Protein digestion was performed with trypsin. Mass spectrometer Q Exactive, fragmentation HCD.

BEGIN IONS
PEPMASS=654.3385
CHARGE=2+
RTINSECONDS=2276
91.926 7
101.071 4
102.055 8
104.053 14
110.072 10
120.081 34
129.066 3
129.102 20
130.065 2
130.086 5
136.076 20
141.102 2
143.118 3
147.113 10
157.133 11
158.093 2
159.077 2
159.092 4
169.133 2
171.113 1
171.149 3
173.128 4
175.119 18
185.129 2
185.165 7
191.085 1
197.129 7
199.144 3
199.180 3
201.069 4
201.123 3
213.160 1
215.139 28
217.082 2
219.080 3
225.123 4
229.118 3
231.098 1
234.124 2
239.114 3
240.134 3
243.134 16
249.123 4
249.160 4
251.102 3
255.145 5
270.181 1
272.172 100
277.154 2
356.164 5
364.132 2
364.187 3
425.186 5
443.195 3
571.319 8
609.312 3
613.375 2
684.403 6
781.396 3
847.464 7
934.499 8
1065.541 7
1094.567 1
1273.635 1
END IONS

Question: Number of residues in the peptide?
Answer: Residues: 11.

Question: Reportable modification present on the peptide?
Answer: No reportable modification.

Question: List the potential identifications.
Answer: ELMSYILADPR
Est. probability: 99%

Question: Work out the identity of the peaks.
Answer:
272.172 y2
215.139 a2
136.076 imm Y
175.119 y1
243.134 b2
104.053 imm M
157.133 internal LA-CO
934.499 y8
102.055 a1
571.319 y5
847.464 y7
1065.541 y9
684.403 y6
356.164 b3-H2O
255.145 y2-NH3
201.069 internal MS-H2O
225.123 b2-H2O
219.080 internal MS
251.102 internal SY
443.195 b4-H2O
364.187 internal SYI
185.129 internal LA
158.093 y1-NH3
277.154 y5-H2O^2
191.085 internal MS-CO

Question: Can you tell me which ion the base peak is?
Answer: The peak at m/z 272.172 is assigned to y2, which represents the last 2 residues (PR), charge 1+.

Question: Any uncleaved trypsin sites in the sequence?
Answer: Missed cleavages: none.